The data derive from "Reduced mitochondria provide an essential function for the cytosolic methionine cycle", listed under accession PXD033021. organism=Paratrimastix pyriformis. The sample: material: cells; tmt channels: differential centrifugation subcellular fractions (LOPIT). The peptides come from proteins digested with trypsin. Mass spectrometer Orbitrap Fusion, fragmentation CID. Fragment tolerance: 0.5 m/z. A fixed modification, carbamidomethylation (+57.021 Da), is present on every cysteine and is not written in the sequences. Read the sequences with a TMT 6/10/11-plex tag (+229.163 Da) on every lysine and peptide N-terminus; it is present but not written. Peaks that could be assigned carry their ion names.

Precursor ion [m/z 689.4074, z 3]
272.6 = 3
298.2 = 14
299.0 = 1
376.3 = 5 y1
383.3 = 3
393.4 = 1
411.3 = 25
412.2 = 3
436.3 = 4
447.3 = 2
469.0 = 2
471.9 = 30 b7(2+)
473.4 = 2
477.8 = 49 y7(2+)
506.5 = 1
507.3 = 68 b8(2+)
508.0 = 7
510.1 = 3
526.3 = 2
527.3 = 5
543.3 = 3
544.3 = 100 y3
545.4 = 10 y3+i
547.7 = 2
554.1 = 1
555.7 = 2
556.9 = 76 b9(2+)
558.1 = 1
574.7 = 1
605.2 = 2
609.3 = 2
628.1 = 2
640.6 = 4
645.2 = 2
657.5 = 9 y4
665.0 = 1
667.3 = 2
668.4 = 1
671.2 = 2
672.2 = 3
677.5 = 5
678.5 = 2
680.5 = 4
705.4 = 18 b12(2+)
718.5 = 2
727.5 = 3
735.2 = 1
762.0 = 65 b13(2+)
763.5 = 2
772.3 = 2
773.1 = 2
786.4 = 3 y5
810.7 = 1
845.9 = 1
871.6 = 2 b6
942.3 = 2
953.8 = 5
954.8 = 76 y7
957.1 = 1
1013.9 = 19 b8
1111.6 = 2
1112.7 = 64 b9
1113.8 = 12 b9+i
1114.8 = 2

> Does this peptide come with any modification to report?
No, none.

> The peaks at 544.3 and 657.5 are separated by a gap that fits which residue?
The gap equals 113.2 and corresponds to leucine or isoleucine (L/I), which has a residue mass of 113.1.

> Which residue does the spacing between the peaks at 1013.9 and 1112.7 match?
The interval measures 98.8 and matches valine (V), residue mass 99.1.

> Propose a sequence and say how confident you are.
1. LWDGAVAAVPAELPAK - 99%